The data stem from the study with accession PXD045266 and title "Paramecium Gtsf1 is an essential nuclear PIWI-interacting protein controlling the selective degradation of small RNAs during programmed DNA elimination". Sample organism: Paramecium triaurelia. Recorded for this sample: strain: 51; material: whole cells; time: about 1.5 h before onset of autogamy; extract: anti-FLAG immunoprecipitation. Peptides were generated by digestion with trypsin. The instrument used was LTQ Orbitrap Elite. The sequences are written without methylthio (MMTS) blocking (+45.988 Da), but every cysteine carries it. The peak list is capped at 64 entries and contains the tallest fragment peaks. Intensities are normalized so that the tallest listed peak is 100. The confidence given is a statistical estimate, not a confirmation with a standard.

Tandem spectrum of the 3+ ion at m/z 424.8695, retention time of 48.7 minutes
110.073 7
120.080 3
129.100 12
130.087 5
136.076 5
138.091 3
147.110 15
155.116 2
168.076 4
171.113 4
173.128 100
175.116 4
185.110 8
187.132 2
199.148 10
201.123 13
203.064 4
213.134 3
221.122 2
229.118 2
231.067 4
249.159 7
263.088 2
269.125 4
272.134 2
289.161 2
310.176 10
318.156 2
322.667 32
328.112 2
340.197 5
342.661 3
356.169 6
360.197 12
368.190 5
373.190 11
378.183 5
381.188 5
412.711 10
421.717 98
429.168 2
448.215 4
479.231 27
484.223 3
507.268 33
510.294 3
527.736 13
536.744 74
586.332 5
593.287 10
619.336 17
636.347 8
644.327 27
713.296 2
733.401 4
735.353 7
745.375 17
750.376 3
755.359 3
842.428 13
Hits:
#1 SLDDPTHFANR (secure, 99%)
Monoisotopic mass: 1271.5895 Da; Share of listed intensity explained: 73%; Bond coverage: 10 of 10; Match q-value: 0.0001; Termini: one end was not made by the enzyme; Residues the ladder does not order: none
Identified fragments:
* 175.116 = y1
* 289.161 = y2
* 360.197 = y3
* 507.268 = y4
* 644.327 = y5
* 322.667 = y5²⁺
* 745.375 = y6
* 373.190 = y6²⁺
* 842.428 = y7
* 421.717 = y7²⁺
* 479.231 = y8²⁺
* 536.744 = y9²⁺
* 593.287 = y10²⁺
* 201.123 = b2
* 272.134 = y2-NH3
* 412.711 = y7-H2O²⁺
* 527.736 = y9-H2O²⁺
* 173.128 = a2
* 229.118 = internal LD
* 328.112 = internal DDP
* 356.169 = internal HFA
* 110.073 = imm H
* 120.080 = imm F